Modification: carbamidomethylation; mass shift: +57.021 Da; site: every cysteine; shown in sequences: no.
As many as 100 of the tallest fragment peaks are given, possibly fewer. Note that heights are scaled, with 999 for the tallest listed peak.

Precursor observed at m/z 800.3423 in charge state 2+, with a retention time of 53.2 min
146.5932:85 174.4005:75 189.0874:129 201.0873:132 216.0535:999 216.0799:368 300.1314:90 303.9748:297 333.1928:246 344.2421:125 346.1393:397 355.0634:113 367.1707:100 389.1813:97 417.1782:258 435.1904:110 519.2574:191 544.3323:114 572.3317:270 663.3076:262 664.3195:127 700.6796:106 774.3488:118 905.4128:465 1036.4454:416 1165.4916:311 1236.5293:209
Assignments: 189.0874 -> a2 | 201.0873 -> int. AE | 300.1314 -> int. NQG | 333.1928 -> y2 | 346.1393 -> b3-H2O | 417.1782 -> b4-H2O | 435.1904 -> b4 | 519.2574 -> y4 | 663.3076 -> y6 | 774.3488 -> y7-NH3 | 905.4128 -> y8 | 1036.4454 -> y9 | 1165.4916 -> y10 | 1236.5293 -> y11
Rank 1: ESFAEMNQGSGEWK 0.99
Modifications: none
Chemical formula: C68H98N18O25S
Precursor error: +1.8 ppm
Explained intensity: 54%
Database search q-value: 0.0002
Protein match: Cytochrome c oxidase subunit 4 (cox4i1, Q6TNV0)
Location: 88-101

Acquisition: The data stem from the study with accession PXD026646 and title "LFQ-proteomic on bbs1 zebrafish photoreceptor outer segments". The analysed material came from Danio rerio. Conditions of this sample: material: photoreceptor outer segments (retina); genotype: bbs1 knockout; time: adult, 5 months; extract: sucrose gradient enriched outer segments. The proteins were cleaved with trypsin. Instrument = Q Exactive HF; fragmentation = HCD.